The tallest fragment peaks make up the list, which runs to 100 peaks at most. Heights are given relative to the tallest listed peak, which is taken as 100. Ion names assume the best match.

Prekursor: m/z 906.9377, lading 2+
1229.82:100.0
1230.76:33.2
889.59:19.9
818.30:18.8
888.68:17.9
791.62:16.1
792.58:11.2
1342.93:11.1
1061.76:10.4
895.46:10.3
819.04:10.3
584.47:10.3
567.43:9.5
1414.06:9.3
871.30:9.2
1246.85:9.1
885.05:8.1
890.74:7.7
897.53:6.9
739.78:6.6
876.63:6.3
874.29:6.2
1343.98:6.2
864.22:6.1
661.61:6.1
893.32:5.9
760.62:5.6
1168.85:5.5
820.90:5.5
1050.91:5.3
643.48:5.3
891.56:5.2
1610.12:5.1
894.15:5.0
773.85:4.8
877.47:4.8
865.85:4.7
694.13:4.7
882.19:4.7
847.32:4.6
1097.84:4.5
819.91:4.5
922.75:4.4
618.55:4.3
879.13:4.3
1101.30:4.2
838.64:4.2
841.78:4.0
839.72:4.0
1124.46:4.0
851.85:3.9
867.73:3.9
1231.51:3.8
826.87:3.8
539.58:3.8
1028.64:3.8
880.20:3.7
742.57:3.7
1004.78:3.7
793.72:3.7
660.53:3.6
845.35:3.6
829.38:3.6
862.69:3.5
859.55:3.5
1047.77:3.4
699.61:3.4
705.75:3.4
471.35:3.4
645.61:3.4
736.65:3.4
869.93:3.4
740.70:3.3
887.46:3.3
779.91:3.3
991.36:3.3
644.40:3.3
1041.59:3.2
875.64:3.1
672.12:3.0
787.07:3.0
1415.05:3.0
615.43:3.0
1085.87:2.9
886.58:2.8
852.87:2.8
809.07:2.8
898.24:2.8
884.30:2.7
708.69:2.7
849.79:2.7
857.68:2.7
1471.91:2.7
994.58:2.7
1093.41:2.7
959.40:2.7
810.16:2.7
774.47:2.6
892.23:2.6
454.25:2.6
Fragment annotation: [(876.63, "y8"), (1004.78, "y10"), (1061.76, "y11"), (1229.82, "y13"), (1342.93, "y14"), (1414.06, "y15"), (471.35, "b5"), (584.47, "b6"), (994.58, "b12"), (859.55, "y8-NH3"), (567.43, "b6-NH3"), (791.62, "b9-H2O"), (1230.76, "y13 isotope"), (1343.98, "y14 isotope"), (1415.05, "y15 isotope")]
Possible identities:
- DNAVALPAGGAGDEEELGK, 0.98
PTMs: none
Formula: C75H121N21O31
Calculated monoisotopic mass: 1811.8537 Da
Precursor mass error: +3.9 ppm
Intensity explained: 35%
Cleavages seen: 7 of 18
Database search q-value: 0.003
Observed mass: 1811.861 Da
Specificity: one end was not made by the enzyme

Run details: The sample was taken from Selaginella moellendorffii. The sample: run type: fraction series; material: green tissue; extract: native protein extract, size exclusion chromatography; fraction: SEC fraction 26. Cleavage enzyme: trypsin. Data acquired on Orbitrap Fusion Lumos. Fragment tolerance: 0.5 m/z.